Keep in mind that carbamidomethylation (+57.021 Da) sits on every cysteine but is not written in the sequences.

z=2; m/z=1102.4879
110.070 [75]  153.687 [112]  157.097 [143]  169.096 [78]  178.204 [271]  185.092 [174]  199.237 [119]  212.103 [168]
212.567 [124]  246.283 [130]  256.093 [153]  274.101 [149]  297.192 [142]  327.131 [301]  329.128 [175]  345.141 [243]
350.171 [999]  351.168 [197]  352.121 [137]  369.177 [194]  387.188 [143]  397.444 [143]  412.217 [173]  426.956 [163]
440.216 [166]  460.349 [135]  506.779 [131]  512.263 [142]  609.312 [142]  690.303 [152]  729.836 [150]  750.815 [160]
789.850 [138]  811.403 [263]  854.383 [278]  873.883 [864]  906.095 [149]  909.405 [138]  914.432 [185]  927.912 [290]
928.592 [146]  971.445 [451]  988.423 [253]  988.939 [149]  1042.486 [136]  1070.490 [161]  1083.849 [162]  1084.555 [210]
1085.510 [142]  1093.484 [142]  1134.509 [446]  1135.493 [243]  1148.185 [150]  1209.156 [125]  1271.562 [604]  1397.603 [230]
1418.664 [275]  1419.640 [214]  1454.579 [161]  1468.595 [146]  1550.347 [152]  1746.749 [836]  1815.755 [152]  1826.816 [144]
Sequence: LDGTAPACFHYCRASFPSF, 99%
Modifications: only the fixed ones
Formula: C99H138N26O28S2
Precursor error: -0.1 ppm
Share of listed intensity explained: 52%
Precursor neutral mass: 2202.961 Da
What each peak is: 350.171 = y3, 811.403 = y7, 971.445 = y8, 1134.509 = y9, 1271.562 = y10, 1746.749 = y14, 873.883 = y14(2+), 909.405 = y15(2+), 988.423 = y17(2+), 387.188 = b4, 1070.490 = b10, 854.383 = b15(2+), 927.912 = b16(2+), 369.177 = b4-H2O, 440.216 = b5-H2O, 1042.486 = a10, 1093.484 = parent-H2O(2+), 157.097 = int(PS-CO), 169.096 = int(AP), 185.092 = int(PS), 329.128 = int(PAC), 345.141 = int(DGTA), 110.070 = Imm-H

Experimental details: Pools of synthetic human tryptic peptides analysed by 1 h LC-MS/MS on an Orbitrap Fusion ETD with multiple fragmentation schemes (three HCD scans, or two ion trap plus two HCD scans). Conditions of this sample: run type: standard. The peptide ions were fragmented by HCD. Sample: chemically synthesised peptides.